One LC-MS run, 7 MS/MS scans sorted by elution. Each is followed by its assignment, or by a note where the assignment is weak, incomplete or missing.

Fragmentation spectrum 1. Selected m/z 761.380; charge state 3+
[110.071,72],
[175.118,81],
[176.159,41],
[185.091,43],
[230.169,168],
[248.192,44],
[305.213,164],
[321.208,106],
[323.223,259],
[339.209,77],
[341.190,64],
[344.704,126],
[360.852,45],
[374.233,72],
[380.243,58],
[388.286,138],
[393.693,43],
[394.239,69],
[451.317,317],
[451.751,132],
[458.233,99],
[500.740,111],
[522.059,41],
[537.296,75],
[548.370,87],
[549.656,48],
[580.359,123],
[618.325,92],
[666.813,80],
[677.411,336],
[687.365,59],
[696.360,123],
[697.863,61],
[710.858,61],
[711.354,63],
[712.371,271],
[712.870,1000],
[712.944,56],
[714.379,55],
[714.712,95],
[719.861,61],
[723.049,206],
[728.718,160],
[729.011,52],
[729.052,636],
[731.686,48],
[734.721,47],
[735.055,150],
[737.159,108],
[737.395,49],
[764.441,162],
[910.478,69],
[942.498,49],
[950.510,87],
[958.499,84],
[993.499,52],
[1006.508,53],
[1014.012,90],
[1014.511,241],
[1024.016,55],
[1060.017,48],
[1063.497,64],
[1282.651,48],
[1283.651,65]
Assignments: 451.317 is y1 | 580.359 is y2 | 677.411 is y3 | 339.209 is y3++ | 764.441 is y4 | 950.510 is y6 | 1282.651 is y9 | 393.693 is b4++ | 500.740 is b6++ | 666.813 is b9++ | 344.704 is b4-H3PO4++ | 394.239 is b5-H3PO4++ | 451.751 is b6-H3PO4++ | 710.858 is b11-H3PO4++ | 728.718 is p-H3PO4+++ | 305.213 is tag ion | 711.354 is b11-H3PO4++ isotope | 1283.651 is y9 isotope
Potential peptides: {"(tmtpro)-GRTS(ph)VDGFQGESPEK(tmtpro)": "80%", "(tmtpro)-GRT(ph)SVDGFQGESPEK(tmtpro)": "20%"}
Localization is not certain.

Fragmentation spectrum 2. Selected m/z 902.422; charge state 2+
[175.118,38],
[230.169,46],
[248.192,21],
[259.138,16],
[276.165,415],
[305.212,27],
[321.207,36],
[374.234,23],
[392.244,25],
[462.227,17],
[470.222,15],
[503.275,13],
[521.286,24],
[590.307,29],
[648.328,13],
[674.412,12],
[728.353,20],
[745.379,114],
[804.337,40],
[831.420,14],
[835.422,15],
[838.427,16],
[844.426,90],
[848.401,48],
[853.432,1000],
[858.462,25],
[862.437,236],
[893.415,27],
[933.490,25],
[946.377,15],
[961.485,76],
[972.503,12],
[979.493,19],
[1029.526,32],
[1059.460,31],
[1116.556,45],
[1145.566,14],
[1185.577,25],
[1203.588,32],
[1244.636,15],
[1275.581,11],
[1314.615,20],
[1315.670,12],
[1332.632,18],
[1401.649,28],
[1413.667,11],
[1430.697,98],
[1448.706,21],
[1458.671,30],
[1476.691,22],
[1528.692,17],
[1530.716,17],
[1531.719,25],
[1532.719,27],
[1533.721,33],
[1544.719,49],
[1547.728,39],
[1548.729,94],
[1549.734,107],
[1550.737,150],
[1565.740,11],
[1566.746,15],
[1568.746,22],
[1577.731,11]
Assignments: 175.118 is y1 | 276.165 is y2 | 462.227 is y4 | 648.328 is y6 | 745.379 is y7 | 858.462 is y8 | 972.503 is y9 | 1029.526 is y10 | 1116.556 is y11 | 392.244 is b1 | 521.286 is b2 | 946.377 is b6 | 1059.460 is b7 | 259.138 is y2-NH3 | 728.353 is y7-NH3 | 1185.577 is y12-H3PO4 | 1314.615 is y13-H3PO4 | 503.275 is b2-H2O | 590.307 is b3-H3PO4 | 848.401 is b6-H3PO4 | 961.485 is b7-H3PO4 | 1145.566 is b9-H3PO4 | 1244.636 is b10-H3PO4 | 1315.670 is b11-H3PO4 | 1430.697 is b12-H3PO4 | 853.432 is p-H3PO4++ | 893.415 is p-H2O++ | 470.222 is internal-PSVAD | 305.212 is tag ion
Potential peptides: {"(tmtpro)-SES(ph)SGNLPSVADTR": "50%", "(tmtpro)-S(ph)ESSGNLPSVADTR": "45%"}
Localization is not certain.

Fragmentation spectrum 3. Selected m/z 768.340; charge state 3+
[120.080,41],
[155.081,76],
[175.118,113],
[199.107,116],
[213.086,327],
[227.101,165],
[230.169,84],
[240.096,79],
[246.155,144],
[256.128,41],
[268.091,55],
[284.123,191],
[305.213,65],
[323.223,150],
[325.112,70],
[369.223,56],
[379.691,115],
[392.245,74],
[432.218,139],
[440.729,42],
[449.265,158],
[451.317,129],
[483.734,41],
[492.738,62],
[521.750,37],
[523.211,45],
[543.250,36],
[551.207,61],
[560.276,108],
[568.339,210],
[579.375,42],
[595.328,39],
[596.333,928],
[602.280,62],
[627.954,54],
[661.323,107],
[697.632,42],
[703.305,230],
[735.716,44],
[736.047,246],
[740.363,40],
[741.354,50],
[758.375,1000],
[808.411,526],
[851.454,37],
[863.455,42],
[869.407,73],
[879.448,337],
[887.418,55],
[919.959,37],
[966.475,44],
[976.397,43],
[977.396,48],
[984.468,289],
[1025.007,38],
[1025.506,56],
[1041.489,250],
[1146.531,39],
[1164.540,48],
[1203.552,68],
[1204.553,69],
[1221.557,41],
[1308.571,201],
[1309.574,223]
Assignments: 175.118 is y1 | 246.155 is y2 | 432.218 is y4 | 560.276 is y5 | 661.323 is y6 | 758.375 is y7 | 379.691 is y7++ | 887.418 is y8 | 984.468 is y9 | 492.738 is y9++ | 1041.489 is y10 | 392.245 is b1 | 449.265 is b2 | 596.333 is b3 | 808.411 is b5 | 879.448 is b6 | 966.475 is b7 | 543.250 is y5-NH3 | 740.363 is y7-H2O | 741.354 is y7-NH3 | 869.407 is y8-H2O | 483.734 is y9-H2O++ | 1164.540 is b9-H3PO4 | 1221.557 is b10-H3PO4 | 568.339 is a3 | 851.454 is a6 | 155.081 is internal-GP | 199.107 is internal-PT | 213.086 is internal-PD | 227.101 is internal-PE | 284.123 is internal-PDA | 120.080 is immonium F | 305.213 is tag ion
Potential peptides: {"(tmtpro)-SGFPDASS(ph)EGPEPTQGEAR": "90%", "(tmtpro)-SGFPDAS(ph)SEGPEPTQGEAR": "10%"}
Localization is not certain.
Intensity explained: 71%
Stretches of unproven order: P4-D5, S8-E9, G16-E17

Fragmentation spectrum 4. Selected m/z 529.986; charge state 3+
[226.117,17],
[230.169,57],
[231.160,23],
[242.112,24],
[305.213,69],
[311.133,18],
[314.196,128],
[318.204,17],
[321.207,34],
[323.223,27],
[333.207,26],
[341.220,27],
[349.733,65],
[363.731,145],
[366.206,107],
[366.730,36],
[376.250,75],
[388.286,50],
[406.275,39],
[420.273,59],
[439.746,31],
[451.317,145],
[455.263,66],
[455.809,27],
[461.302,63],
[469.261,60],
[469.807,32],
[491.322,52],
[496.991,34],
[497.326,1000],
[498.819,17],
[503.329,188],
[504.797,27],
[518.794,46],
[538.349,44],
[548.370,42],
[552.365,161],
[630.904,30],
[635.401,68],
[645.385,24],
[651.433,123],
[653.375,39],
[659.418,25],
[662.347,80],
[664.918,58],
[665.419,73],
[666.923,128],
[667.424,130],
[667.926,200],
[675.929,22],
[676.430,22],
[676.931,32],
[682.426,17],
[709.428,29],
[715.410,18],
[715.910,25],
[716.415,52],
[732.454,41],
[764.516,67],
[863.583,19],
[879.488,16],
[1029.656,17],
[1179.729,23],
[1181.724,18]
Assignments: 451.317 is y1 | 552.365 is y2 | 651.433 is y3 | 764.516 is y4 | 863.583 is y5 | 231.160 is b1++ | 469.261 is b5++ | 518.794 is b6++ | 1029.656 is y7-H3PO4 | 314.196 is b3-H3PO4++ | 363.731 is b4-H3PO4++ | 420.273 is b5-H3PO4++ | 469.807 is b6-H3PO4++ | 497.326 is p-H3PO4+++ | 305.213 is tag ion
Potential peptides: {"(tmtpro)-RPS(ph)VLVTK(tmtpro)": "98%"}
Intensity explained: 47%
Stretches of unproven order: P2-S3

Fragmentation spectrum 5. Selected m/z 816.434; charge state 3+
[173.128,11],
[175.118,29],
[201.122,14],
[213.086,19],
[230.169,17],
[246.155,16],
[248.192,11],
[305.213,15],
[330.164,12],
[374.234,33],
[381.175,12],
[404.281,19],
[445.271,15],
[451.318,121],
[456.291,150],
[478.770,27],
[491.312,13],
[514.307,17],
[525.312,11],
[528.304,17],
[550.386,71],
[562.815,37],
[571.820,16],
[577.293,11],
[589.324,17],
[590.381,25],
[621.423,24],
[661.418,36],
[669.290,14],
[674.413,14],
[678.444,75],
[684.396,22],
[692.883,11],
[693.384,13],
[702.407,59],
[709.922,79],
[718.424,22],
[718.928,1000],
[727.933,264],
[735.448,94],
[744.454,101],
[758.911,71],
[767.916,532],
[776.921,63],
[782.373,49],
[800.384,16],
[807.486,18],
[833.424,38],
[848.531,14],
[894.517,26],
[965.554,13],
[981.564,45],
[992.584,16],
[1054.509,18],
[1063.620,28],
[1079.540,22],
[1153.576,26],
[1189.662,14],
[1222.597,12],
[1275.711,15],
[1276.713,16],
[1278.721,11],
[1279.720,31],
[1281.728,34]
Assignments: 451.318 is y1 | 550.386 is y2 | 621.423 is y3 | 678.444 is y4 | 807.486 is y5 | 894.517 is y6 | 965.554 is y7 | 404.281 is b1 | 491.312 is b2 | 590.381 is b3 | 661.418 is b4 | 1054.509 is b7 | 1153.576 is b8 | 1189.662 is y9-H2O | 744.454 is b5-H3PO4 | 1222.597 is b9-H2O | 305.213 is tag ion
Potential peptides: {"(tmtpro)-VSVAT(ph)PDVSLEASEGAVK(tmtpro)": "98%"}
Intensity explained: 17%
Stretches of unproven order: T5-D7, S9-E11

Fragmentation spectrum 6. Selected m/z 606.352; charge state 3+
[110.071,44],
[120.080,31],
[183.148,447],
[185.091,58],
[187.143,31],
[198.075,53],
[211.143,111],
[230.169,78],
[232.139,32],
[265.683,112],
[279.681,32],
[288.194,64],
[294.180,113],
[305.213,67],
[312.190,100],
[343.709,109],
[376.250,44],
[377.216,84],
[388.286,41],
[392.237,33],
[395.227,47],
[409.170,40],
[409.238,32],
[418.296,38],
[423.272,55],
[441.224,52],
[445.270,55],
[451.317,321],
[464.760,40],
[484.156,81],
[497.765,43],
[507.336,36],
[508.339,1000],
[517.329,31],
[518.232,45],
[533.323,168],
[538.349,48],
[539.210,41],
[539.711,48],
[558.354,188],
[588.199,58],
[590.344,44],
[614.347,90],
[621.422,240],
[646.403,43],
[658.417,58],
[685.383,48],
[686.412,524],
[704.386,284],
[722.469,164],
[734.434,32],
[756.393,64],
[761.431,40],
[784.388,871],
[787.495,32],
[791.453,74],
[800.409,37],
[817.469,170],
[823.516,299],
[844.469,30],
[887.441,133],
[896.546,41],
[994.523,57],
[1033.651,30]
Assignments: 451.317 is y1 | 508.339 is y2 | 621.422 is y3 | 722.469 is y4 | 823.516 is y5 | 1033.651 is y7 | 517.329 is y7++ | 376.250 is b1 | 784.388 is b4 | 994.523 is b6 | 445.270 is b2-H3PO4 | 558.354 is b3-H3PO4 | 686.412 is b4-H3PO4 | 896.546 is b6-H3PO4 | 756.393 is a4 | 183.148 is internal-PI-CO | 211.143 is internal-PI | 294.180 is internal-PIT-H2O | 312.190 is internal-PIT | 305.213 is tag ion
Potential peptides: {"(tmtpro)-AS(ph)LQPITTLGK(tmtpro)": "98%"}
Intensity explained: 63%
Stretches of unproven order: S2-Q4, P5-I6

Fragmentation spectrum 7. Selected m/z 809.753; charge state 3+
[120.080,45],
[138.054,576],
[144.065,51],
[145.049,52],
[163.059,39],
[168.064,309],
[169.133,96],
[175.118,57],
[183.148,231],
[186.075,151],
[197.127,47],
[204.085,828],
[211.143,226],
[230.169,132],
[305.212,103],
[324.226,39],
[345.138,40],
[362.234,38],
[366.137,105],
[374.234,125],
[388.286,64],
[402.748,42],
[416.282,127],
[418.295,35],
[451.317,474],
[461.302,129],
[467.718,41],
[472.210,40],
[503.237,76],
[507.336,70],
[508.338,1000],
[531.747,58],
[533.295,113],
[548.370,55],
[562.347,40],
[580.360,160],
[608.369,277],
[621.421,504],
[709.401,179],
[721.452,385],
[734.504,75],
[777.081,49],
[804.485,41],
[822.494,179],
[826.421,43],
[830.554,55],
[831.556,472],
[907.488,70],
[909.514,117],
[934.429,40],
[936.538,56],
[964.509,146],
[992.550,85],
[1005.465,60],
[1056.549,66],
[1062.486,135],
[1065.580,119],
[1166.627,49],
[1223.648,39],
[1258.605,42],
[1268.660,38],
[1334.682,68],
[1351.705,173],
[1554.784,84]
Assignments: 451.317 is y1 | 580.360 is y2 | 709.401 is y3 | 909.514 is y5 | 1056.549 is y6 | 472.210 is b1 | 934.429 is b6 | 1005.465 is b7 | 1062.486 is b8 | 1258.605 is b10 | 562.347 is y2-H2O | 992.550 is y6-CH4SO | 907.488 is b7-H3PO4 | 964.509 is b8-H3PO4 | 305.212 is tag ion
Potential peptides: {"(tmtpro)-S(ph)PPPGNAGPVIM(ox)SLEEK(tmtpro)": "50%", "(tmtpro)-S(ph)PPPGNAGPVIM(ox)SIEEK(tmtpro)": "50%"}
Mass alone cannot separate the I and L versions.

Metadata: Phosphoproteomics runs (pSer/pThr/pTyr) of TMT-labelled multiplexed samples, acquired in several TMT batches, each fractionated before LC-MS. TMT-labelled peptides enriched for phosphopeptides (pS/pT/pY), fractionated, analysed by LC-MS with a 180 min gradient. Sample conditions: fraction: 6. Digestion was done with trypsin. Fragmentation | HCD.